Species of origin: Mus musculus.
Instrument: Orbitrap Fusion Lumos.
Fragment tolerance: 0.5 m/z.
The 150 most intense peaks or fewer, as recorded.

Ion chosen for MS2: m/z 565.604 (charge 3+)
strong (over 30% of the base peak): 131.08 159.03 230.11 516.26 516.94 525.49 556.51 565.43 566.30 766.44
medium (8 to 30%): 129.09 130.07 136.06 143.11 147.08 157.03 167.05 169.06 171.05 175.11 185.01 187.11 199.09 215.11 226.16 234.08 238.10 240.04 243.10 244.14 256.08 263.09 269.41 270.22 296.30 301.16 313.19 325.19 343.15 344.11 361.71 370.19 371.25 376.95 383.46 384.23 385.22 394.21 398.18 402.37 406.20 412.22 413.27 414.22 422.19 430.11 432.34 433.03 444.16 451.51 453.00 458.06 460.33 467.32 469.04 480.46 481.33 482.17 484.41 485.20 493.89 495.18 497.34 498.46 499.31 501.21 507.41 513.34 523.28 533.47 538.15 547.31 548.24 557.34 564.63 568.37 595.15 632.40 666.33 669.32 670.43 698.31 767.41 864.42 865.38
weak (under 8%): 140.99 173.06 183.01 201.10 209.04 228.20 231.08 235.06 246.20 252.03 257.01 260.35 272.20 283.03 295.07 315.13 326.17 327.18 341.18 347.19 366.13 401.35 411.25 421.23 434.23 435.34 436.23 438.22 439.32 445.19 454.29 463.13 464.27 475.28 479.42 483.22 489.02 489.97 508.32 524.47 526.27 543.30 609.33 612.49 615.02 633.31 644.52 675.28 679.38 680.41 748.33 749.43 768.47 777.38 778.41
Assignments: y(1)-H2O (129.09); a(2) (131.08); y(1) (147.08); b(2) (159.03); y(2)-H2O (226.16); b(3) (230.11); y(2) (244.14); b(4) (301.16); y(3)-H3PO4 (313.19); y(4)-H3PO4 or y(7)²⁺ (384.23); b(5) (398.18); y(3) (411.25); y(4) (482.17); y(5)-H3PO4 (497.34); y(6)-H3PO4 (568.37); y(6) (666.33); y(8)-H3PO4 (766.44); y(7) (767.41); y(7) isotope (768.47); y(8) (864.42)
Ranking:
1. SAAAPSASSTPTAIAS[+79.9663]PK 99%
Modifications: phosphorylation on S16 | Theoretical neutral mass: 1693.7924 Da | Bonds covered: 11 of 17 | Source protein: Gamma-aminobutyric acid receptor subunit alpha-3 (Gabra3, P26049) | Protein's organism: Mus musculus